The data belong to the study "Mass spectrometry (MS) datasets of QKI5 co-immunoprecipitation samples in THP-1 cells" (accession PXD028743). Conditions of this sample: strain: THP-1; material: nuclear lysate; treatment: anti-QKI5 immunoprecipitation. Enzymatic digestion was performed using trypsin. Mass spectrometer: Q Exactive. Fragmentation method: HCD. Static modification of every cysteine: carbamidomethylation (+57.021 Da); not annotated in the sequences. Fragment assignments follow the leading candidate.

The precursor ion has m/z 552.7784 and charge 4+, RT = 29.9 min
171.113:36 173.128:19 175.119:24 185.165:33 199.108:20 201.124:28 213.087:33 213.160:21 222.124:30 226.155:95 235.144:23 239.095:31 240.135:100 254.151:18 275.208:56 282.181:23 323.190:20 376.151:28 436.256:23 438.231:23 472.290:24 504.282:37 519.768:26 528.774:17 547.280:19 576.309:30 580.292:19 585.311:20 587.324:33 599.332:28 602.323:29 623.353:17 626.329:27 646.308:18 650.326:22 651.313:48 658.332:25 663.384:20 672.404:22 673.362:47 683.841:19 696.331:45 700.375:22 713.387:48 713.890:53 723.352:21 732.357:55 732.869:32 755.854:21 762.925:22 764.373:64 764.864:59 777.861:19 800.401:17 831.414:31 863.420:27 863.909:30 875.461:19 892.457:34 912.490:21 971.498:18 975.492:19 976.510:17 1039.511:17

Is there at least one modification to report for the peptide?
Yes. On the peptide: oxidation on M11 and oxidation on M14.

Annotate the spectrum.
- y2 +KK, 275.21
- y4 +ND, 504.28
- y5 +M(+15.99), 651.31
- y7 +QL, 892.46
- y8 +M(+15.99), 1039.51
- y10++ +YL, 658.33
- y12++ +PD, 764.37
- y14++ +PT, 863.42
- b9++, 528.77
- b10++ +L, 585.31
- y8-CH4SO, 975.49
- y10-CH4SO++, 626.33
- y12-NH3++, 755.85
- y14-CH4SO++, 831.41
- b2-H2O, 240.14
- b6-H2O, 663.38
- b8-H2O, 875.46
- b8-H2O++, 438.23
- b9-H2O++, 519.77
- b10-H2O++, 576.31
- b11-NH3++, 650.33
- int PDY, 376.15

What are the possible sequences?
EKPKPTPDYLM(+15.99)QLM(+15.99)NDKK (99%)

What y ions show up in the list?
y2, y4, y5, y7, y8, y10, y12 and y14.

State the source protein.
KH domain-containing RNA-binding protein QKI (QKI, Q96PU8), residues 9 to 26.

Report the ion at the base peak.
The ion at m/z 240.135 is b2-H2O, corresponding to the first 2 residues (EK), charge 1+ after loss of water.

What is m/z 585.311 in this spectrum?
For m/z 585.311, the assignment is b10++: the first 10 residues (EKPKPTPDYL), charge 2+.